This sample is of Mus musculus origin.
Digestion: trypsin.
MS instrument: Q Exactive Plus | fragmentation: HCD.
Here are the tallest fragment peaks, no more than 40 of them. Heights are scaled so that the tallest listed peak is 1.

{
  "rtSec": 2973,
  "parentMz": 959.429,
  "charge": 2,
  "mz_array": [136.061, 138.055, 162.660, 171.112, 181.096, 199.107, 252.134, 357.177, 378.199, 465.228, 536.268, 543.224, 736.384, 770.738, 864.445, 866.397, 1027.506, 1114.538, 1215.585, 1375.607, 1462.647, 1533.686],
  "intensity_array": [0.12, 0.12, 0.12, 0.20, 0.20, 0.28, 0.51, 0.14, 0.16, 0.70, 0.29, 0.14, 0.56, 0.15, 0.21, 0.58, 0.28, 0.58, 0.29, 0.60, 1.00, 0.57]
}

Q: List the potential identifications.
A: ADPTASC[+57.0215]TSYQSLASSGSK (confidence 99%)

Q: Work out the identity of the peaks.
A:
m/z 378.199: y4+
m/z 465.228: y5+
m/z 536.268: y6+
m/z 736.384: y8+
m/z 864.445: y9+
m/z 1027.506: y10+
m/z 1114.538: y11+
m/z 1215.585: y12+
m/z 1375.607: y13+
m/z 1462.647: y14+
m/z 1533.686: y15+
m/z 866.397: y17++
m/z 171.112: internal-PT-CO
m/z 181.096: internal-PT-H2O
m/z 199.107: internal-PT
m/z 357.177: internal-PTAS